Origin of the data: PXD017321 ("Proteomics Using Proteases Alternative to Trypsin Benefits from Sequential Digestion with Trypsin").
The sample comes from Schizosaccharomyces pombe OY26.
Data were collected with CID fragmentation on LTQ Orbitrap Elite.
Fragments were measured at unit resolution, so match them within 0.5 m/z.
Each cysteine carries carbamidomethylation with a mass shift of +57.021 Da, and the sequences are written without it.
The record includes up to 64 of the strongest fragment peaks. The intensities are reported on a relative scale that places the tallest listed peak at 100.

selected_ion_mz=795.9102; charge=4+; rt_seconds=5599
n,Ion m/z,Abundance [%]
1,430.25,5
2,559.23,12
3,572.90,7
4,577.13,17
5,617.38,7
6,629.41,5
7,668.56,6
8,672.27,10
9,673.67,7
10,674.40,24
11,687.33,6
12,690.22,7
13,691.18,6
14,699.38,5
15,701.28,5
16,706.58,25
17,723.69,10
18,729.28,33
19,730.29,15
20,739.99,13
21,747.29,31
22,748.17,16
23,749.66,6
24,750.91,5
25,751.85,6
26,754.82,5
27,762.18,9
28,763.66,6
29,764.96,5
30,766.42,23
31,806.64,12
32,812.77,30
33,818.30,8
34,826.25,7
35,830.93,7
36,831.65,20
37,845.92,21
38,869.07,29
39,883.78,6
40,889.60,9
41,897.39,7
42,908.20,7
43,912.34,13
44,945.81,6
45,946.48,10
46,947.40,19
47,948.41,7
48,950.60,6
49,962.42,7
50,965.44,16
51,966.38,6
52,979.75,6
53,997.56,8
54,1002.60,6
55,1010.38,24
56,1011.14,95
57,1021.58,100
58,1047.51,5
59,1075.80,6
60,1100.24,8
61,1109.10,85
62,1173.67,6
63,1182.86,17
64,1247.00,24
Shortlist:
* INSIGIRARFNQATFSNEPVFAGLEDGRT (0.90)
Formula: C139H218N42O44 | Calculated monoisotopic mass: 3179.6112 Da | Explained intensity: 42% | Bonds covered: 10 of 28 | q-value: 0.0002 | Source protein: Uncharacterized oxidoreductase C26F1.07 (SPAC26F1.07, Q10494) | Position in protein: 293-321 | Observed mass: 3179.612 Da | Order not shown by the fragments: I1-F15, S16-N17, E25-R28
Peaks accounted for:
1021.58 → b28(3+)
729.28 → y7-H2O
747.29 → y7
869.07 → b24(3+)
706.58 → b19(3+)
1010.38 → b18(2+)
845.92 → b15(2+)
947.40 → y9-H2O
577.13 → y5
965.44 → y9
748.17 → y7 13C
730.29 → y7-H2O 13C
559.23 → y5-H2O
672.27 → y6-H2O
946.48 → b17(2+)
818.30 → y8
690.22 → y6
966.38 → y9 13C
1047.51 → y10-NH3
430.25 → y4-H2O